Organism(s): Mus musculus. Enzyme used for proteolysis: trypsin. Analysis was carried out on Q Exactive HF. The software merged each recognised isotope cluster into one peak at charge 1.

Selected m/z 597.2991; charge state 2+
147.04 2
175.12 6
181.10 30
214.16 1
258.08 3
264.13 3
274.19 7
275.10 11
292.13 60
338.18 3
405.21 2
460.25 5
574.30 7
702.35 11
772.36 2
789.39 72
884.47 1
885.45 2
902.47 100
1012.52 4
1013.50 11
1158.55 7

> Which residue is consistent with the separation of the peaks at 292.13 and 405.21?
Spacing 113.08 -> leucine or isoleucine (L/I), residue mass 113.08.

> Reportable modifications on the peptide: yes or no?
The answer is no.

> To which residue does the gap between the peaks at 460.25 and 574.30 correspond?
It works out to 114.05, which fits asparagine (N) (residue mass 114.04).

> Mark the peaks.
{"175.12": "y1", "264.13": "a2", "274.19": "y2", "275.10": "b2-NH3", "292.13": "b2", "405.21": "b3", "460.25": "y4", "574.30": "y5", "702.35": "y6", "772.36": "y7-NH3", "789.39": "y7", "884.47": "y8-H2O", "885.45": "y8-NH3", "902.47": "y8", "1012.52": "y9-H2O", "1013.50": "y9-NH3"}

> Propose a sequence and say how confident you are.
YQISQNGEVR (99%)

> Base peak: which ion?
At m/z 902.47: y8, corresponding to the last 8 residues (ISQNGEVR), charge 1+.